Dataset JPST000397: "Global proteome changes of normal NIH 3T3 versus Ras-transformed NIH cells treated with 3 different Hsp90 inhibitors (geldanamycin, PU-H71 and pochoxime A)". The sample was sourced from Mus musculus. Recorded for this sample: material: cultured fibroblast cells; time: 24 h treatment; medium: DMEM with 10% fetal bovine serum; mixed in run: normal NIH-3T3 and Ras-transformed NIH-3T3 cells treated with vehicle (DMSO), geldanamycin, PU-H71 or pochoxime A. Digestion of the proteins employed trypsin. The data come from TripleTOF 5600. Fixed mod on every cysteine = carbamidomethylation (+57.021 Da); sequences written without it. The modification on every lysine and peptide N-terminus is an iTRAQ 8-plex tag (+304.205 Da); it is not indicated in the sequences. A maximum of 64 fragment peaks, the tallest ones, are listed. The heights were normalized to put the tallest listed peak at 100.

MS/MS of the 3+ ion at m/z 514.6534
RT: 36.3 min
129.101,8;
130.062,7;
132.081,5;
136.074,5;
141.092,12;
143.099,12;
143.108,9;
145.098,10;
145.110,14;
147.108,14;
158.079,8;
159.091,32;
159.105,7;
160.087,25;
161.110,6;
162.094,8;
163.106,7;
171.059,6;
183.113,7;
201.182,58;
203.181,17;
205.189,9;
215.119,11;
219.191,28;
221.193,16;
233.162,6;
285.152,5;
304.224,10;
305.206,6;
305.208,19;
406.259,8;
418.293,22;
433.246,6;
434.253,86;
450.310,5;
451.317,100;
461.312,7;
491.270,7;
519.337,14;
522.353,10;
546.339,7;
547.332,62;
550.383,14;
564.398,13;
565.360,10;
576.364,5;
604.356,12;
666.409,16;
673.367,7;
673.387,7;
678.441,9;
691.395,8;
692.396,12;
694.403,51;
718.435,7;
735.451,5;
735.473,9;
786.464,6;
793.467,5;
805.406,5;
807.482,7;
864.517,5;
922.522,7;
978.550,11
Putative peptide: IFLDANIK, likely; or ILFDNAIK, long shot
The fragments do not clearly separate these candidates.
Measured neutral mass: 1540.938 Da
Annotation (best match):
| m/z | ion |
|---|---|
| 305.208 | intact tag |
| 418.293 | b1+ |
| 451.317 | y1+ |
| 564.398 | y2+ |
| 565.360 | b2+ |
| 678.441 | b3+ |
| 793.467 | b4+ |
| 864.517 | b5+ |
| 978.550 | b6+ |